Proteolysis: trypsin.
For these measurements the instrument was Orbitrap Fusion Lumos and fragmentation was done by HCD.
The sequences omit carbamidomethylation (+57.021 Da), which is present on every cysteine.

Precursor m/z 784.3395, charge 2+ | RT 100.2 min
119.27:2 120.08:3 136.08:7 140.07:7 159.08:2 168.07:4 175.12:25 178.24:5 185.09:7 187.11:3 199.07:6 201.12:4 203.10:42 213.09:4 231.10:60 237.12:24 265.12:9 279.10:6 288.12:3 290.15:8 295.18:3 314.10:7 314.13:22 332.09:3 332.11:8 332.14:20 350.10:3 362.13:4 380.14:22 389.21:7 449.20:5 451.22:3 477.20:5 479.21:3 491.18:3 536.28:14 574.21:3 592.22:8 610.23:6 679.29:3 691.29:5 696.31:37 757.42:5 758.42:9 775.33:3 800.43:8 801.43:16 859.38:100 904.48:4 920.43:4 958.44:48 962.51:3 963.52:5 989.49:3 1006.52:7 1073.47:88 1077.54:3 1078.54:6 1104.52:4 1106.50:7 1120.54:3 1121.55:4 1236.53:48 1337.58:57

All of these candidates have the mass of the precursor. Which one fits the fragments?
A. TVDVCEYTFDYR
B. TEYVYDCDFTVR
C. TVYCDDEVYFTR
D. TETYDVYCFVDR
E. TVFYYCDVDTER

D. Matched b and y ions: 2 for A, 3 for B, 2 for C, 13 for D and 2 for E.

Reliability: 0.99
Fragment matches: F immonium (120.08); Y immonium (136.08); y1 (175.12); a2 (203.10); b2-H2O (213.09); b2 (231.10); internal-TY-CO (237.12); internal-TY (265.12); internal-YD (279.10); y2 (290.15); b3-H2O (314.13); b3 (332.14); internal-TYD-H2O (362.13); internal-TYD (380.14); y3 (389.21); b4-H2O (477.20); internal-TYDV (479.21); y4 (536.28); b5-H2O (592.22); b5 (610.23); y5-NH3 (679.29); b6-H2O (691.29); y5 (696.31); precursor-H2O++ (775.33); y6 (859.38); y7 (958.44); y8 (1073.47); y9 (1236.53); y10 (1337.58)